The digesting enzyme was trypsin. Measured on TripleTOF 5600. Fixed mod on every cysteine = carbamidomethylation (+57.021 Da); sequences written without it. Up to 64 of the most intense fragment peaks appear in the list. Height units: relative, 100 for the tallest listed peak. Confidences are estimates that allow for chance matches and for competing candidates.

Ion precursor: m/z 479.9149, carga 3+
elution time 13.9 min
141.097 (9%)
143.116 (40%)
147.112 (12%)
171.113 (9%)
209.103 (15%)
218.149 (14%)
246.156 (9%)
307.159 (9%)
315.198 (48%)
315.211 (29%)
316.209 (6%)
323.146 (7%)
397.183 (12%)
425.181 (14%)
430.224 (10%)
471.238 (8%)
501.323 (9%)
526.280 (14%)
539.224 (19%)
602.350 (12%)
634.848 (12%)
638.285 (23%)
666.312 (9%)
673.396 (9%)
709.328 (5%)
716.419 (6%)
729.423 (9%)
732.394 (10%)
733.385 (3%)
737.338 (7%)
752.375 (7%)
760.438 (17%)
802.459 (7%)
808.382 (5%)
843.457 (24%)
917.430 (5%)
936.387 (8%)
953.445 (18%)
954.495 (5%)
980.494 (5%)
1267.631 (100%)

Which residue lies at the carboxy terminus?
Lysine, symbol K.

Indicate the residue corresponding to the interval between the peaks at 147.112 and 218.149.
A difference of 71.037 is observed; it matches alanine (A), residue mass 71.037.

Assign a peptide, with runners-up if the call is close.
AVSEAHNVLSDPAK
Chance of being right: 99%

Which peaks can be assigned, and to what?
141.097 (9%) unknown
143.116 (40%) a2
147.112 (12%) y1
171.113 (9%) b2
209.103 (15%) int(AH)
218.149 (14%) y2
246.156 (9%) unknown
307.159 (9%) y6-NH3++
315.198 (48%) y3
315.211 (29%) unknown
316.209 (6%) unknown
323.146 (7%) int(AHN)
397.183 (12%) unknown
425.181 (14%) int(SEAH)
430.224 (10%) y4
471.238 (8%) unknown
501.323 (9%) unknown
526.280 (14%) y10++
539.224 (19%) unknown
602.350 (12%) unknown
634.848 (12%) unknown
638.285 (23%) unknown
666.312 (9%) unknown
673.396 (9%) unknown
709.328 (5%) b7
716.419 (6%) unknown
729.423 (9%) y7
732.394 (10%) unknown
733.385 (3%) unknown
737.338 (7%) unknown
752.375 (7%) unknown
760.438 (17%) unknown
802.459 (7%) unknown
808.382 (5%) b8
843.457 (24%) y8
917.430 (5%) unknown
936.387 (8%) unknown
953.445 (18%) unknown
954.495 (5%) unknown
980.494 (5%) unknown
1267.631 (100%) y12

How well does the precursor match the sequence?
We calculate m/z 479.9159, so the error is -2.1 ppm.

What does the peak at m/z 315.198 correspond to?
Ion y3 is the peak at m/z 315.198: the last 3 residues (PAK), charge 1+.

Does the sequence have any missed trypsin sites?
No missed sites.